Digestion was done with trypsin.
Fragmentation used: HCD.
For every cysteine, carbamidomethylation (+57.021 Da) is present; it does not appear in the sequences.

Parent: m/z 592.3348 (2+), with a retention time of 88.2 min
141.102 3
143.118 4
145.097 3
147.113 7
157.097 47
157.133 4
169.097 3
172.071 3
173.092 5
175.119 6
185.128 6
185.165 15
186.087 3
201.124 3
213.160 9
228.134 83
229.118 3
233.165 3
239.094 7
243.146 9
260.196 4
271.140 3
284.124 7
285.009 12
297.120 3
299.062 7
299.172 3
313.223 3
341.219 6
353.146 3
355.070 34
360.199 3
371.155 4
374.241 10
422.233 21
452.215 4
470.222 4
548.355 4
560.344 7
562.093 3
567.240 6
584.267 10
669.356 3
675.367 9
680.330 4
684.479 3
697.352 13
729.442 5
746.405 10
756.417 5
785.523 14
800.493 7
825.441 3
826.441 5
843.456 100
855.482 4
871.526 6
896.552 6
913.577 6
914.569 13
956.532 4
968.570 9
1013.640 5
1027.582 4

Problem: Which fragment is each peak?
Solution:
843.456,y8
228.134,b2
157.097,b1
422.233,y8^2
746.405,y7
374.241,y3
584.267,PADSVN internal
675.367,y6
560.344,y5
284.124,PAD internal
147.113,y1
185.128,AL internal
341.219,b3
371.155,PADS internal
956.532,y9
157.133,AL-28 internal
260.196,y2
1027.582,y10
470.222,PADSV internal
825.441,y8-18
313.223,a3
141.102,PA-28 internal
169.097,PA internal

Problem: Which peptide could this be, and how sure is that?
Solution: [+43.0058]-LALPADSVNIK
Estimated confidence: good, 90%

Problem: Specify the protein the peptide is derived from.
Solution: Cullin-5 (CUL5, Q93034), residues 519 to 529.

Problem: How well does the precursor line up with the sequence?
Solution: The m/z should be 592.3377 in theory, so the error is -4.9 ppm.

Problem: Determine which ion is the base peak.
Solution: The peak at m/z 843.456 is assigned to y8, which represents the last 8 residues (PADSVNIK), charge 1+.

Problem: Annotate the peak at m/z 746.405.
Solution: The annotation at m/z 746.405 is y7, which stands for the last 7 residues (ADSVNIK), charge 1+.